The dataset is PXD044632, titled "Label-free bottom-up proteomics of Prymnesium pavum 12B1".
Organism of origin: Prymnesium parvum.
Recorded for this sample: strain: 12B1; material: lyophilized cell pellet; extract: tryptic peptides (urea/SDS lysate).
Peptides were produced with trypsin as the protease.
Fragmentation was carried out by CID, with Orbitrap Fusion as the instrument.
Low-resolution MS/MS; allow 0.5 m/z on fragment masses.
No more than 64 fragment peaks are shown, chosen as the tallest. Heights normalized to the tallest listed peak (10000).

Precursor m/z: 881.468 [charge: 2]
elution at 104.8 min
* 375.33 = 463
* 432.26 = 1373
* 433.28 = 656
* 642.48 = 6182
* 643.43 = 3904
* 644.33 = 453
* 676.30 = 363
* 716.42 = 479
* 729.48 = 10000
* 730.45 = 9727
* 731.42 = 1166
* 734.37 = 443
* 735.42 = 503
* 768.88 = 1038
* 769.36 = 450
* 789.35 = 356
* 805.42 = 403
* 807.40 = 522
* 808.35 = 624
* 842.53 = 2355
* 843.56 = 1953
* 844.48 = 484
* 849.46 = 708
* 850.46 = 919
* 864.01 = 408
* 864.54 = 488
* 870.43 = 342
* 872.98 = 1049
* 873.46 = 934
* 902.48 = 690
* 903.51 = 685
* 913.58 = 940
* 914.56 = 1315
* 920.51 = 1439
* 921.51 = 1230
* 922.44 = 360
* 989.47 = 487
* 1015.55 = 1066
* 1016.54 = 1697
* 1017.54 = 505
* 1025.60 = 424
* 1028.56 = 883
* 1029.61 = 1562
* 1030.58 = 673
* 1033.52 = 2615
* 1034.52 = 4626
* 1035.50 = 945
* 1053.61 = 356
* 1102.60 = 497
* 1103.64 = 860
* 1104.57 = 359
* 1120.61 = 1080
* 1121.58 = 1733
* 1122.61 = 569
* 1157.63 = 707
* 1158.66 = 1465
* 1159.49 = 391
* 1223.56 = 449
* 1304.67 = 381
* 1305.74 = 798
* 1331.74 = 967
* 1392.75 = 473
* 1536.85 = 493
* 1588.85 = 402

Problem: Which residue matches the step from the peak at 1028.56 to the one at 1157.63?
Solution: Peak-to-peak difference 129.07; matches glutamate (E), residue mass 129.04.

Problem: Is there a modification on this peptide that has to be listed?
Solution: No modification to report.

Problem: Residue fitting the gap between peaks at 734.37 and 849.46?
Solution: Peak-to-peak difference 115.09; matches aspartate (D), residue mass 115.03.

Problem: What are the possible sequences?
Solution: LLSGSFEDAISPIGSIR (prob. 99%)

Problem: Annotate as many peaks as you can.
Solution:
375.33,y3
432.26,y4
642.48,y6
716.42,b7-H2O
729.48,y7
734.37,b7
768.88,y15(2+)
842.53,y8
849.46,b8
873.46,precursor-NH3(2+)
902.48,b9-H2O
913.58,y9
920.51,b9
1015.55,b10-H2O
1016.54,b10-NH3
1017.54,b10-NH3 iso1
1028.56,y10
1033.52,b10
1102.60,b11-H2O
1120.61,b11
1157.63,y11
1304.67,y12

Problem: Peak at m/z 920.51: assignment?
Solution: Assignment for m/z 920.51: b9, i.e. the first 9 residues (LLSGSFEDA), charge 1+.

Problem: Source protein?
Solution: Intraflagellar transport protein 122 homolog (AB1Y20_010272, A0AB34K4D8), residues 337 to 353.